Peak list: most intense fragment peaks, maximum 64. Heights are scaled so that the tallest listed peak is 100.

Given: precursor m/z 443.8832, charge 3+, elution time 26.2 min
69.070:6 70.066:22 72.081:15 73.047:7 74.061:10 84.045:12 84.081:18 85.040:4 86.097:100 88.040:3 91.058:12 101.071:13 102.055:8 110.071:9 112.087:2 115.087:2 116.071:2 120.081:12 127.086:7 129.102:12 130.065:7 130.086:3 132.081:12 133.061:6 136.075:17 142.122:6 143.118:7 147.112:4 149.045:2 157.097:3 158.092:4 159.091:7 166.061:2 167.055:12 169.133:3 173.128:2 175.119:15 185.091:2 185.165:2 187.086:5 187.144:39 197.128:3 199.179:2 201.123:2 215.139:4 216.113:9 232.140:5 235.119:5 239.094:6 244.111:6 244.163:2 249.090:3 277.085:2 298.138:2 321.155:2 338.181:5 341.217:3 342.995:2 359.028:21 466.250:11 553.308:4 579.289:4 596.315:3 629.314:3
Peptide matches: {"TIGWDQYPHGR": 0.95}
Formula: C60H84N18O17; Error: +1.2 ppm; Explained intensity: 52%; Observed mass: 1328.628 Da; Order not shown by the fragments: T1-I2, G3-Q6, P8-H9
Ion assignments: y1 = 175.119, y2 = 232.140, y4 = 466.250, y5 = 629.314, b2 = 215.139, y1-NH3 = 158.092, b2-H2O = 197.128, a1 = 74.061, a2 = 187.144, a3 = 244.163, internal PH = 235.119, P immonium = 70.066, Q-NH3 immonium = 84.045, L/I immonium = 86.097, D immonium = 88.040, Q immonium = 101.071, H immonium = 110.071, R-NH3 immonium = 112.087, Y immonium = 136.075, W immonium = 159.091

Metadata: Digestion of the proteins employed trypsin. Fragmentation type: HCD.